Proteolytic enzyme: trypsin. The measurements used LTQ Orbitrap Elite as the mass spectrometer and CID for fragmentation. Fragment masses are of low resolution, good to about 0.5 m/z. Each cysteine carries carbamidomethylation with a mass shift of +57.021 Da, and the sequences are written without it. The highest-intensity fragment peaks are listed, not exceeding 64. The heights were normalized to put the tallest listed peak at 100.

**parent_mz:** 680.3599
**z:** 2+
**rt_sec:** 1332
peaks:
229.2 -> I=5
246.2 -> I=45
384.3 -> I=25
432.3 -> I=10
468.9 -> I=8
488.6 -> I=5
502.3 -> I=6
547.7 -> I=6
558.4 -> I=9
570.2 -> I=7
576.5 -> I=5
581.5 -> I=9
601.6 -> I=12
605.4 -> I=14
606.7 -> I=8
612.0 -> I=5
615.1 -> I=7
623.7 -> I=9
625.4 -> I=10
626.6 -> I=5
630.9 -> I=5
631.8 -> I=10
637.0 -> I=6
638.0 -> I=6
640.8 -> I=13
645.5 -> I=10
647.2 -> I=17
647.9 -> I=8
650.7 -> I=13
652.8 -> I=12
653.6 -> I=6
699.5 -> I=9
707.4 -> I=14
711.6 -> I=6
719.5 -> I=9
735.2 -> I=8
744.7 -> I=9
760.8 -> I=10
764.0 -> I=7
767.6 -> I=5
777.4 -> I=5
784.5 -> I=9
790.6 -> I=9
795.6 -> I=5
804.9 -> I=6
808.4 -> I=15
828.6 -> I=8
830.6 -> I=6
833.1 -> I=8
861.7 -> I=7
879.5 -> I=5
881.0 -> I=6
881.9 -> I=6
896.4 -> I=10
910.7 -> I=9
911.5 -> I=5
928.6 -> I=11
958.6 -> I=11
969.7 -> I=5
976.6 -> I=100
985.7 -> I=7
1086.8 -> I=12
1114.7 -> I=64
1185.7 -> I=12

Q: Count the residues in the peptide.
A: Its length is 12 residues.

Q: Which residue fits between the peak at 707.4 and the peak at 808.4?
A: The spacing comes out at 101.0. That corresponds to threonine (T), residue mass 101.0.

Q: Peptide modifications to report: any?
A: No, none.

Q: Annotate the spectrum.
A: 246.2 (y2), 432.3 (y4), 707.4 (y6), 808.4 (y7), 879.5 (y8), 976.6 (y9), 384.3 (b3), 928.6 (b8), 985.7 (b9), 1114.7 (b10), 1185.7 (b11), 229.2 (y2-NH3), 958.6 (y9-H2O), 625.4 (a6)

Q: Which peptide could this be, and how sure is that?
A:
1) LNRPATFQGEAR (high)

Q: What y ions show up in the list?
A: y2, y4, y6, y7, y8 and y9.

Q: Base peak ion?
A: The peak at m/z 976.6 comes from y9, that is, the last 9 residues (PATFQGEAR), charge 1+.

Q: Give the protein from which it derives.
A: Alpha-2-macroglobulin (MXAN_2974, Q1D840, Myxococcus xanthus), residues 694 to 705.